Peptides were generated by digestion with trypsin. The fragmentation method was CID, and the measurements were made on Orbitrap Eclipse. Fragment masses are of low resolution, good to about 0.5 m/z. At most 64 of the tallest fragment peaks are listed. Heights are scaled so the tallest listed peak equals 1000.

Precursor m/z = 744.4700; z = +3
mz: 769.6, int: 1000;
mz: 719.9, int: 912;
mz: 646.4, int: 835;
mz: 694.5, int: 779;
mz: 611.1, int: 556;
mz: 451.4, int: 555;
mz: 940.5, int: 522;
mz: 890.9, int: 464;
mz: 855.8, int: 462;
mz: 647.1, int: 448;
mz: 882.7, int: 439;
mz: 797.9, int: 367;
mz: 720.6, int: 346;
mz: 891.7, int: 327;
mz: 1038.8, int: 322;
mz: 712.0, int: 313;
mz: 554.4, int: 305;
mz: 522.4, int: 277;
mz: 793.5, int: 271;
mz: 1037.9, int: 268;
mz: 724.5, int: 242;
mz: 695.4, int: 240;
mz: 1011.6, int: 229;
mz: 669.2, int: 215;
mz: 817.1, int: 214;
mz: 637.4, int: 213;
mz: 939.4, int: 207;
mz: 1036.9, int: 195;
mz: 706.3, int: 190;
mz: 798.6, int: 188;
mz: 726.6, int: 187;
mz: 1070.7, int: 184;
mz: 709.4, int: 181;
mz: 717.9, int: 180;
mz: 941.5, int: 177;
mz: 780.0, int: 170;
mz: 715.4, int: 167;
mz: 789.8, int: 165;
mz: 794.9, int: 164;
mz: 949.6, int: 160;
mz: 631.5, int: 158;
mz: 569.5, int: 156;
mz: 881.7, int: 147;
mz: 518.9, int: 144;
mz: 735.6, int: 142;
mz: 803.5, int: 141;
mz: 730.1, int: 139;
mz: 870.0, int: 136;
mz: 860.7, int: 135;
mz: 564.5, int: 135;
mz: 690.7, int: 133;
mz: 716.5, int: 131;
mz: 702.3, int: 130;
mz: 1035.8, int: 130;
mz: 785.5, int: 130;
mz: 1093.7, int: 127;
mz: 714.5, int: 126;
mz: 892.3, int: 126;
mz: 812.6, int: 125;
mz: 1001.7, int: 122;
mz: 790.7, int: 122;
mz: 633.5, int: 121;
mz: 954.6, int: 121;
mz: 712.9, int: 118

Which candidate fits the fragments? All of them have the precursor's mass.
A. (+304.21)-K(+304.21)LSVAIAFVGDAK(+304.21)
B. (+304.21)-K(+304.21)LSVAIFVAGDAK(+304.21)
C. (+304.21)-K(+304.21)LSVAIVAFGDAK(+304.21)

Pick A, (+304.21)-K(+304.21)LSVAIAFVGDAK(+304.21). Matched ions (b and y): 17 for A, 13 for B and 13 for C.

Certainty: secure
Annotated peaks:
  451.4 y1
  518.9 b4++
  522.4 y2
  554.4 b5++
  611.1 b6++
  637.4 y3
  646.4 b7++
  694.5 y4
  695.4 y4 iso1
  719.9 b8++
  769.6 b9++
  793.5 y5
  797.9 b10++
  855.8 b11++
  890.9 b12++
  940.5 y6
  941.5 y6 iso1
  1011.6 y7